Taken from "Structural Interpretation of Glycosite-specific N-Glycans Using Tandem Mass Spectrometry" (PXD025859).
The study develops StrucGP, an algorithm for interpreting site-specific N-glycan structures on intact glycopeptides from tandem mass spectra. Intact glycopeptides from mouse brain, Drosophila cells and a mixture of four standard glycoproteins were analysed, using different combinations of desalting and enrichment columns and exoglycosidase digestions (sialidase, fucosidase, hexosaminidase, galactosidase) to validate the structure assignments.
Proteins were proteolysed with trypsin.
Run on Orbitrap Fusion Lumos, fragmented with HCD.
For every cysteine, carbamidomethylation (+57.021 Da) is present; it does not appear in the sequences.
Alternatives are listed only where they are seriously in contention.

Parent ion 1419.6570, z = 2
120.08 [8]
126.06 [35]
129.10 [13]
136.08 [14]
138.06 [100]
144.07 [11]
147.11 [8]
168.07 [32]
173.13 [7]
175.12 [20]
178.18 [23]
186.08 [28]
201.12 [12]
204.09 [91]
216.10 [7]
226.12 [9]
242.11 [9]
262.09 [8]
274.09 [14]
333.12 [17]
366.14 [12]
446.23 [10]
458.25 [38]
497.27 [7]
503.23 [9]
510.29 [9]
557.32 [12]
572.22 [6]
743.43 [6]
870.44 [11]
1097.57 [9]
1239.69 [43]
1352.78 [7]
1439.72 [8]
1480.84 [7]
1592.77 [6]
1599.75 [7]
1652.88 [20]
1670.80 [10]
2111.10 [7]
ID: TCAYAPSGNFVACGGLDNICSIYSLK
Chance of being right: 0.90
Modified residues: only the fixed ones; Formula: C122H188N32O40S3; Precursor error: +6.0 ppm; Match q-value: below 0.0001
Peak annotations:
* 333.12 = b3
* 136.08 = imm(Y)
* 129.10 = y1-H2O
* 870.44 = y7
* 1670.80 = y15
* 510.29 = y4
* 1097.57 = y9
* 262.09 = b2
* 147.11 = y1
* 120.08 = imm(F)
* 1439.72 = y13
* 1599.75 = y14